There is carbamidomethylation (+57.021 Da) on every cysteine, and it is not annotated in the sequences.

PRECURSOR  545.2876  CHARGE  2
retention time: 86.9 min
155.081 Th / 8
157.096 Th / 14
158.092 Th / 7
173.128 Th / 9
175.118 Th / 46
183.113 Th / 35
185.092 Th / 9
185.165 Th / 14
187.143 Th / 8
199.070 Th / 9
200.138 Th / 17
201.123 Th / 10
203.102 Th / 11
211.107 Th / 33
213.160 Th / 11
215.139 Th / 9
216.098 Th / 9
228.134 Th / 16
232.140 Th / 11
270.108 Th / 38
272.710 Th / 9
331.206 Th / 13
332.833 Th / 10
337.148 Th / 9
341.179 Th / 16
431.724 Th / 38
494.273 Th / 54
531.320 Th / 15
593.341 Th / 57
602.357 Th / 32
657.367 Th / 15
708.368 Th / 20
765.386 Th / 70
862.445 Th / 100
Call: LNPGDVYVGR
Certainty: 0.99
Chemical formula: C48H76N14O15 | Calculated mass: 1088.5615 Da | Precursor error: -0.7 ppm | Cleavages seen: 8 of 9 | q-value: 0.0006
Annotated peaks:
155.081 Th / 8 int PG
157.096 Th / 14 int VG
158.092 Th / 7 y1-NH3
173.128 Th / 9 n/a
175.118 Th / 46 y1
183.113 Th / 35 n/a
185.092 Th / 9 n/a
185.165 Th / 14 n/a
187.143 Th / 8 n/a
199.070 Th / 9 n/a
200.138 Th / 17 a2
201.123 Th / 10 n/a
203.102 Th / 11 n/a
211.107 Th / 33 b2-NH3
213.160 Th / 11 n/a
215.139 Th / 9 n/a
216.098 Th / 9 n/a
228.134 Th / 16 b2
232.140 Th / 11 y2
270.108 Th / 38 int PGD
272.710 Th / 9 n/a
331.206 Th / 13 y3
332.833 Th / 10 n/a
337.148 Th / 9 n/a
341.179 Th / 16 n/a
431.724 Th / 38 y8 2+
494.273 Th / 54 y4
531.320 Th / 15 n/a
593.341 Th / 57 y5
602.357 Th / 32 n/a
657.367 Th / 15 n/a
708.368 Th / 20 y6
765.386 Th / 70 y7
862.445 Th / 100 y8

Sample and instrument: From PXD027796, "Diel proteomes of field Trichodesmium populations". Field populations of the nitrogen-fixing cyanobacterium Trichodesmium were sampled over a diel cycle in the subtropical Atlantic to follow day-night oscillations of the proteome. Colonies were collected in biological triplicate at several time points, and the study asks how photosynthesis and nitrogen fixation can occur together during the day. Experimental condition: organism: Trichodesmium; material: colonies of mixed morphology; setting: open ocean surface, subtropical Atlantic; extract: SDS protein extract, tryptic digest. Proteins were proteolysed with trypsin. The peptides were measured on Q Exactive HF.